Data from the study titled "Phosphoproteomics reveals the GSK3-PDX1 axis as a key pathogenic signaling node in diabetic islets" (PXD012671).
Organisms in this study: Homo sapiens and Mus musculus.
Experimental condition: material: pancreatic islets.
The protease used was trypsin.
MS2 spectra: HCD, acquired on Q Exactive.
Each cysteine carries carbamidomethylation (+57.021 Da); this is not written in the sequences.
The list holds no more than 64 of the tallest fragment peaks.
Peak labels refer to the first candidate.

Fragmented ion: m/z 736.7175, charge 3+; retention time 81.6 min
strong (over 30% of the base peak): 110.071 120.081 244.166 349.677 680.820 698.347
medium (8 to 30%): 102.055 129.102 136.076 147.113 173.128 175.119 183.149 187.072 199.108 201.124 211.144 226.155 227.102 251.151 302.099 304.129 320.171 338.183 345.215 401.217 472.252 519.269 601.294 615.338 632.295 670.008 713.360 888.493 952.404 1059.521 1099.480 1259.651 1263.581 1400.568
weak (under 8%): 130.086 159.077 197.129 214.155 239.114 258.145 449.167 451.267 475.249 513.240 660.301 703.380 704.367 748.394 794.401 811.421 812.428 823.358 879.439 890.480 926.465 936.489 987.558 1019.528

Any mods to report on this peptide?
No.

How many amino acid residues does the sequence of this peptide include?
The peptide has 19 residues.

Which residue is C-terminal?
K, that is, lysine.

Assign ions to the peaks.
147.113 y1+ +K
244.166 y2+ +P
345.215 y3+ +T
1259.651 y11+
748.394 y13++ +VH
879.439 y15++ +FD
670.008 y17+++ +HL
201.124 b2+ +VT
338.183 b3+ +H
451.267 b4+ +L
713.360 b6+ +FD
812.428 b7+ +V
475.249 b8++ +H
129.102 y1-H2O+
130.086 y1-NH3+
226.155 y2-H2O+
320.171 b3-H2O+
173.128 a2+
102.055 E immonium
110.071 H immonium
120.081 F immonium

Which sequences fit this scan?
VTHLFDVHSLEQQSEITPK (prob. 0.99)